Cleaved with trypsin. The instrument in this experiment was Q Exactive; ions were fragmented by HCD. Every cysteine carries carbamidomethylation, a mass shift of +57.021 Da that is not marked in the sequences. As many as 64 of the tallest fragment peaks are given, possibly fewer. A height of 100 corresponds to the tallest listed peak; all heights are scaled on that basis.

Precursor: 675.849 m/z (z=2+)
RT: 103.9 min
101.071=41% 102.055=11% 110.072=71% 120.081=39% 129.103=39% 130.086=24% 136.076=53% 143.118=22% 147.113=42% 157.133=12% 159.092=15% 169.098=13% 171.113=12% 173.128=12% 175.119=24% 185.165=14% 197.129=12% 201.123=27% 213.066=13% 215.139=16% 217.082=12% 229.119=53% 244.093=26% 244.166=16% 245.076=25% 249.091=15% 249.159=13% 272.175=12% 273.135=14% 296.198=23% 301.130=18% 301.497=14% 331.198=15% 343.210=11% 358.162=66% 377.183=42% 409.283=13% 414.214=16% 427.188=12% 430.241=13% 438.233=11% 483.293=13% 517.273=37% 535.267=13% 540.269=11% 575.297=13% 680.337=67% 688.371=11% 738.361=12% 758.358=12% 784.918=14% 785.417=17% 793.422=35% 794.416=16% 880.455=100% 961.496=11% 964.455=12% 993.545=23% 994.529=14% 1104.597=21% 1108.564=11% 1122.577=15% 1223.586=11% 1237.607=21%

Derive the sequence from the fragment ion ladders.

The 2+ precursor at m/z 675.849 corresponds to a neutral mass of 1349.683 Da.

The y ladder begins at 19.018 (water plus a proton) and is read from the C-terminus:
y1 175.119: +156.101 = R
y3 343.210: +168.091 = a gap, perhaps A + P
y4 430.241: +87.031 = S
y5 517.273: +87.032 = S
y6 680.337: +163.064 = Y
y7 793.422: +113.085 = L/I
y8 880.455: +87.033 = S
y9 993.545: +113.090 = L/I
y10 1122.577: +129.032 = E
y11 1237.607: +115.030 = D
Mass difference, last y ion to MH+: 113.08 = L/I

b series from the N-terminal end, starting value H+ (1.007):
b2 229.119: +228.112 = a gap, perhaps D + L/I, or E + V, or M + P
b3 358.162: +129.043 = E

Together the steps give LDELSLYSS[168.091 Da]R, with each open stretch written as its mass. Each L may be isoleucine.

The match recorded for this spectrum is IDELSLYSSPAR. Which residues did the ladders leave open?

PA weighs 168.090, for the gap of 168.091.
The whole peptide comes to 1349.683 Da, against 1349.683 measured.

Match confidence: 0.99
Fragment annotation: immonium E at 102.055, immonium Y at 136.076, y1+ at 175.119, a2+ at 201.123, b2+ at 229.119, y3+ at 343.210, b3+ at 358.162, y4+ at 430.241, y5+ at 517.273, b5-H2O+ at 540.269, y6+ at 680.337, y7+ at 793.422, y8+ at 880.455, y9+ at 993.545, y10+ at 1122.577, y11+ at 1237.607